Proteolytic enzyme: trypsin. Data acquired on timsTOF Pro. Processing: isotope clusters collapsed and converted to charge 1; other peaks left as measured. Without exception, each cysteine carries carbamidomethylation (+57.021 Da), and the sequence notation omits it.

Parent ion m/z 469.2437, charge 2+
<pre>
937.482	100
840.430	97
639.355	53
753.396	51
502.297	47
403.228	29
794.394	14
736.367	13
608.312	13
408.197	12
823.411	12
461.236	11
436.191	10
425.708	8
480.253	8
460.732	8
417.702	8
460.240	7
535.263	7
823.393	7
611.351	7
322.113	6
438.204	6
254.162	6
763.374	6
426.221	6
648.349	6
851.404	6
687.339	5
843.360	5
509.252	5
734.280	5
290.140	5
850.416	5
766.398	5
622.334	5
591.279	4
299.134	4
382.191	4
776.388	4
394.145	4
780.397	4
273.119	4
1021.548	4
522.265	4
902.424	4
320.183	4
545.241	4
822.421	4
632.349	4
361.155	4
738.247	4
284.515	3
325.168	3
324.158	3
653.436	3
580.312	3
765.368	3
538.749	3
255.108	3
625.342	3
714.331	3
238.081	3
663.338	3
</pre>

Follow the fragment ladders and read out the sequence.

At charge 2+, a precursor m/z of 469.2437 gives a neutral mass of 936.473 Da.

y-ion series, C-terminus onward, starting at 19.018 (water plus a proton):
y2 290.140: +271.122 = perhaps D + R (order unknown)
y3 403.228: +113.088 = L/I
y4 502.297: +99.069 = V
y5 639.355: +137.058 = H
y6 753.396: +114.041 = N
y7 840.430: +87.034 = S
From: last y ion; to: whole peptide (MH+); difference: 97.05 = P

b series, N-terminal end first, starting from the mass of a proton (1.007):
b ion 299.134: +298.127 = residues not identified by this step
b ion 436.191: +137.057 = H
b ion 535.263: +99.072 = V
b ion 648.349: +113.086 = L/I
b ion 763.374: +115.025 = D
Remainder from the last b ion to MH+ minus water: 156.10 = R

PSNHVIDR, calculated mass 936.478 Da, is the peptide that was matched. Telling L from I takes more than these masses.

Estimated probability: 0.99
Matched peaks: [(273.119, "y2-NH3"), (290.140, "y2"), (299.134, "b3"), (320.183, "y5++"), (382.191, "b7++"), (403.228, "y3"), (408.197, "a4"), (436.191, "b4"), (460.240, "parent-H2O++"), (460.732, "parent-NH3++"), (502.297, "y4"), (535.263, "b5"), (622.334, "y5-NH3"), (639.355, "y5"), (648.349, "b6"), (736.367, "y6-NH3"), (753.396, "y6"), (763.374, "b7"), (822.421, "y7-H2O"), (823.411, "y7-NH3"), (840.430, "y7"), (937.482, "parent")]